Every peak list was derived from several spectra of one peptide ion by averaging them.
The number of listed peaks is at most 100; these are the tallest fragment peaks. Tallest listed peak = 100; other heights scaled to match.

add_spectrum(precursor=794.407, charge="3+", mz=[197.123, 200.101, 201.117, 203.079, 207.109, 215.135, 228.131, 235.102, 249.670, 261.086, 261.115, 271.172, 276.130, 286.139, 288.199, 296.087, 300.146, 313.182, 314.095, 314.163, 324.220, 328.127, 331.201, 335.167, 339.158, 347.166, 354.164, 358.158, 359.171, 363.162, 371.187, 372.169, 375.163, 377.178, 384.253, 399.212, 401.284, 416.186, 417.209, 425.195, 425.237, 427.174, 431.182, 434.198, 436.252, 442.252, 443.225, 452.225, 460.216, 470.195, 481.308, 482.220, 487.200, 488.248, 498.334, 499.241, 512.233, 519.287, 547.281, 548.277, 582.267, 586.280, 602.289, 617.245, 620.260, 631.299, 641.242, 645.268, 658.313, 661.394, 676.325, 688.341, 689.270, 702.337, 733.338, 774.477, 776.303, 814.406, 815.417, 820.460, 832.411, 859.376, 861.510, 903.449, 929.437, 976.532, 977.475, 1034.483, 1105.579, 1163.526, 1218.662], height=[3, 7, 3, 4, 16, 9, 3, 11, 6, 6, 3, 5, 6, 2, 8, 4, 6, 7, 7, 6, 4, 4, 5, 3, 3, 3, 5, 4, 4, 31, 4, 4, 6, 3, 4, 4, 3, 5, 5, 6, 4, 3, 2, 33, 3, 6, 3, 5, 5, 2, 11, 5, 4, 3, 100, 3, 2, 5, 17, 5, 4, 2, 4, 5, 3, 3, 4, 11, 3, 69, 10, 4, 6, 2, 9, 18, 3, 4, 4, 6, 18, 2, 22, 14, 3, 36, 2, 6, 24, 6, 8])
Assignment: SFQALEGVAMELEDSLYPLLR
ID confidence: secure, 99%
Modified residues: none | Monoisotopic mass: 2380.1984 Da | Explained intensity: 78%
Fragment matches:
288.199 y2
401.284 y3
498.334 y4
249.670 y4²⁺
661.394 y5
331.201 y5²⁺
774.477 y6
861.510 y7
976.532 y8
1105.579 y9
1218.662 y10
235.102 b2
363.162 b3
434.198 b4
547.281 b5
676.325 b6
733.338 b7
832.411 b8
903.449 b9
1034.483 b10
1163.526 b11
271.172 y2-NH3
384.253 y3-NH3
481.308 y4-NH3
416.186 b4-H2O
658.313 b6-H2O
814.406 b8-H2O
207.109 a2
335.167 a3
519.287 a5
200.101 internal QA
201.117 internal SL
203.079 internal AM
228.131 internal GVA
261.086 internal ME
261.115 internal YP
276.130 internal FQ
286.139 internal EGV
313.182 internal QAL
314.163 internal ALE
324.220 internal PLL
347.166 internal FQA
354.164 internal ELE-H2O
358.158 internal LED
359.171 internal GVAM
371.187 internal ALEG
372.169 internal ELE
487.200 internal ELED
548.277 b5+i
815.417 b8-H2O+i

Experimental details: Material from Zea mays was analysed. Fragmentation was carried out by CID.